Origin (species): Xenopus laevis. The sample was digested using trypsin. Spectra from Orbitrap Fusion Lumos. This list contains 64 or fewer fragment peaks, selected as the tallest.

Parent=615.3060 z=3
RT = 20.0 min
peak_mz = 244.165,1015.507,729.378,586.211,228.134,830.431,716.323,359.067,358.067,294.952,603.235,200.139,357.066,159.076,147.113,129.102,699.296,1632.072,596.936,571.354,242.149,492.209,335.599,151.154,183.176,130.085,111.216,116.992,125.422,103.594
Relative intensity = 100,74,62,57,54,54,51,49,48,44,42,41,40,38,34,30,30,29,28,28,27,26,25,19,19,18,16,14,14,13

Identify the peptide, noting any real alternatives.
TGSDNQIINATEEQVPK
Chance of being right: 0.99
Competing matches: -

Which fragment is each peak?
147.113 = y(1), 244.165 = y(2), 729.378 = y(6), 830.431 = y(7), 1015.507 = y(9), 159.076 = b(2), 603.235 = b(6), 716.323 = b(7), 129.102 = y(1)-H2O, 130.085 = y(1)-NH3, 586.211 = b(6)-NH3, 699.296 = b(7)-NH3, 200.139 = internal IN-CO, 228.134 = internal IN, 242.149 = internal QI

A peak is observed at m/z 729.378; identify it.
Peak at m/z 729.378, assigned y(6): the last 6 residues (EEQVPK), charge 1+.